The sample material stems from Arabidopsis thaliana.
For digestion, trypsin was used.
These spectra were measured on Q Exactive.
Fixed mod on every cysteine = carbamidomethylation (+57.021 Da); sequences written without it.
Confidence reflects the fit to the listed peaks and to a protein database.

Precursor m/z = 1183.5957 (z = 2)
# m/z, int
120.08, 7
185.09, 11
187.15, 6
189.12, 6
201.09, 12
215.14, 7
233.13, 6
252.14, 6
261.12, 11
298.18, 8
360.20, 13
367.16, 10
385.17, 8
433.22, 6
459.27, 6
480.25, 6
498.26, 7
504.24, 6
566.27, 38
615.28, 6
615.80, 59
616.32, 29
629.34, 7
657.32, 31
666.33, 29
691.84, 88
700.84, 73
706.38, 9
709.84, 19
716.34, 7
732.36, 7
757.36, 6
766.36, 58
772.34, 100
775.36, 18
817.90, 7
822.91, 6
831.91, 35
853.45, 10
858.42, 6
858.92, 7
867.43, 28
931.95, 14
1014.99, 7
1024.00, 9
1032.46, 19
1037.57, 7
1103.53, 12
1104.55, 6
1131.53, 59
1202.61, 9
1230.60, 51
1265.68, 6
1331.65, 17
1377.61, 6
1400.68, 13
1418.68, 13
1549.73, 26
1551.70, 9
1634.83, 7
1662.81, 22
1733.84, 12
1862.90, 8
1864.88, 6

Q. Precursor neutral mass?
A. 2365.177 Da. Working: subtract the proton mass 1.00728 from the m/z, then multiply by 2.

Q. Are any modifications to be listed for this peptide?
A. None.

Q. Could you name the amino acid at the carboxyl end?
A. Glycine (G)

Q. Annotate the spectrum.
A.
- y2 +LG, 189.12
- b6, 657.32
- b7 +D, 772.34
- b9 +PY, 1032.46
- b10 +V, 1131.53
- b11 +V, 1230.60
- b11 2+, 615.80
- b12 +T, 1331.65
- b12 2+, 666.33
- b13 +S, 1418.68
- b13 2+, 709.84
- b14 +M, 1549.73
- b14 2+, 775.36
- b15 +I, 1662.81
- b15 2+, 831.91
- b16 +A, 1733.84
- b16 2+, 867.43
- b17 +E, 1862.90
- b17 2+, 931.95
- b13-H2O, 1400.68
- b13-H2O 2+, 700.84
- b14-H2O 2+, 766.36
- b15-H2O 2+, 822.91
- b16-H2O 2+, 858.42
- b16-NH3 2+, 858.92
- b19-H2O 2+, 1024.00
- a11, 1202.61
- int TI-CO, 187.15
- int AE, 201.09
- int TI, 215.14
- int PY-CO, 233.13
- int PY, 261.12
- int PYV, 360.20
- int TSMI, 433.22

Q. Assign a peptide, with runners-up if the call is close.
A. RPASNMDPYVVTSMIAETTILG
Confidence in the match: confident

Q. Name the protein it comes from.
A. Glutamine synthetase cytosolic isozyme 1-3 (GLN1-3, Q9LVI8), residues 333 to 354.

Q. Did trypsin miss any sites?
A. The peptide contains none.

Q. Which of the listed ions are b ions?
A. b6, b7, b9, b10, b11, b12, b13, b14, b15, b16 and b17.